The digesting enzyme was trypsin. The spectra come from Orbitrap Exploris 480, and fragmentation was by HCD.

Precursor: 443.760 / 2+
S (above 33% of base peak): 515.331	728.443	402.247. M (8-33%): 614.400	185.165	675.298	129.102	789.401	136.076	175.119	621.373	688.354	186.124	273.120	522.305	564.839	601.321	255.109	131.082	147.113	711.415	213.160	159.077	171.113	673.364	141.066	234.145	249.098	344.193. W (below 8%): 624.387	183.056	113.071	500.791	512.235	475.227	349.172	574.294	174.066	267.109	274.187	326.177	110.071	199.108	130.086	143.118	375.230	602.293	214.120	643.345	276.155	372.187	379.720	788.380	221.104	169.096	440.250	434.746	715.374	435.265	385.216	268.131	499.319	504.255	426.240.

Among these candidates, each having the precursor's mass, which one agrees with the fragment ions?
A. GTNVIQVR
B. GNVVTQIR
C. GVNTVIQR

A = GTNVIQVR. b and y ions that find a matching peak: 9 for A, 1 for B and 3 for C.

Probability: 99%
Peaks accounted for: {"y(4)": 515.331, "y(6)": 728.443, "y(3)": 402.247, "y(5)": 614.400, "VI-CO internal": 185.165, "y(1)": 175.119, "NV-CO internal": 186.124, "b(3)": 273.120, "b(3)-H2O": 255.109, "a(2)": 131.082, "y(6)-NH3": 711.415, "VI internal": 213.160, "b(2)": 159.077, "b(2)-H2O": 141.066, "a(4)": 344.193, "y(2)": 274.187, "NV internal": 214.120, "b(4)": 372.187, "y(3)-NH3": 385.216}